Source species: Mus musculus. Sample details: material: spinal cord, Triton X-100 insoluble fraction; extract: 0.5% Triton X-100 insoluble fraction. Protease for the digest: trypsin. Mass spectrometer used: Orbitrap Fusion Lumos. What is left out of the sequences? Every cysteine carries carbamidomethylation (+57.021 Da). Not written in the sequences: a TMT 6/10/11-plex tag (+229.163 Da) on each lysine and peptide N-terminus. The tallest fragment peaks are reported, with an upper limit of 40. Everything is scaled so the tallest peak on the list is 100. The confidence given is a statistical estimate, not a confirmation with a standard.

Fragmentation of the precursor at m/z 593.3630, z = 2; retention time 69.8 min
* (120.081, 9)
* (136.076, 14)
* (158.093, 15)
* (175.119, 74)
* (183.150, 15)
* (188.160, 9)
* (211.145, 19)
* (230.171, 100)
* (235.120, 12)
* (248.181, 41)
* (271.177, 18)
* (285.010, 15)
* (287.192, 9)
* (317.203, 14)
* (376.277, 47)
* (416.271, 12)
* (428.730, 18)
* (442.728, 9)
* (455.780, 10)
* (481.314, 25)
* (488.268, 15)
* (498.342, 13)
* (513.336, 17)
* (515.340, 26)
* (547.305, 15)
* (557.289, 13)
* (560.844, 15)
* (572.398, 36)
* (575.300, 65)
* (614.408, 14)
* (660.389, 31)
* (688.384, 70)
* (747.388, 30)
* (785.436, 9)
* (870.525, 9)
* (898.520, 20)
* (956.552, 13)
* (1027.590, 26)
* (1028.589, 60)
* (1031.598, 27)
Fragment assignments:
m/z 175.119: y1 +R
m/z 498.342: y4 +PLL
m/z 287.192: b1 +G
m/z 488.268: b3 +SN
m/z 575.300: b4 +S
m/z 688.384: b5 +L
m/z 785.436: b6 +P
m/z 898.520: b7 +L
m/z 158.093: y1-NH3
m/z 271.177: y2-NH3
m/z 481.314: y4-NH3
m/z 557.289: b4-H2O
m/z 547.305: a4
m/z 660.389: a5
m/z 870.525: a7
m/z 230.171: cleaved tag
Matches:
1. GSNSLPLLR	99%
Error: +2.9 ppm
Cleavages seen: 7 of 8
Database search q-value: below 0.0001
Organism: Mus musculus
Order not shown by the fragments: S2-N3